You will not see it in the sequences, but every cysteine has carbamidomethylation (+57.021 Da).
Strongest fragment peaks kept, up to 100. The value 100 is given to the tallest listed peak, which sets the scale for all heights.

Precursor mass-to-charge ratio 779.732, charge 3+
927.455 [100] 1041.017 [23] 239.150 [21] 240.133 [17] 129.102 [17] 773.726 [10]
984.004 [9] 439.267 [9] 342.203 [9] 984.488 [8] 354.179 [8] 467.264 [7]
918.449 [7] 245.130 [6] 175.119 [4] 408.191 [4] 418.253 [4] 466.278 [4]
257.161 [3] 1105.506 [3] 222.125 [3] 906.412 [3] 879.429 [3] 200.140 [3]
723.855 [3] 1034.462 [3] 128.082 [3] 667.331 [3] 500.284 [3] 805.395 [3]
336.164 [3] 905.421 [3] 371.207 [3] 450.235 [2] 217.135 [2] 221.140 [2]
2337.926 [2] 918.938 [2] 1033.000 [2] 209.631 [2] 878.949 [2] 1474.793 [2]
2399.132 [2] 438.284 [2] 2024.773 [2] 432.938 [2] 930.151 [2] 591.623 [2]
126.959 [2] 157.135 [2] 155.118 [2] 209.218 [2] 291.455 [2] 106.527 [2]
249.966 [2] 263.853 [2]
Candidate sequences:
#1 QKNIPFYISVLEENEDSRR (0.99)
Chemical formula: C102H161N29O34 | Theoretical neutral mass: 2336.1761 Da | Bonds covered: 10 of 18 | Protein match: Glycine N-acyltransferase-like protein 1 (GLYATL1, Q969I3) | Species: Homo sapiens | Measured neutral mass: 2336.174 Da | Residues whose order the peaks leave open: Q1-K2, P5-F6, S9-L11, E13-D16, S17-R18
Ion assignments:
y1 175.12
y3²⁺ 209.63
internal-PF-CO 217.14
b2-H2O 239.15
b2-NH3 240.13
internal-PF 245.13
b2 257.16
internal-VLE 342.20
b3-NH3 354.18
b3 371.21
internal-PFY 408.19
y3 418.25
b4-H2O 466.28
b4-NH3 467.26
y11²⁺ 667.33
y12²⁺ 723.86
parent-H2O³⁺ 773.73
y13²⁺ 805.40
y7 905.42
y15-H2O²⁺ 918.45
y15-NH3²⁺ 918.94
y15²⁺ 927.46
y16²⁺ 984.00
y8 1034.46
y17²⁺ 1041.02

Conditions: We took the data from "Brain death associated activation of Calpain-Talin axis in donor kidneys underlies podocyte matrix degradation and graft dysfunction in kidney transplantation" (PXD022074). This sample is of Homo sapiens origin. Sample details: run type: fraction series; material: kidney cortex biopsy, pooled; fraction: gel slice 17. Proteolytic enzyme: trypsin. MS used: Q Exactive HF.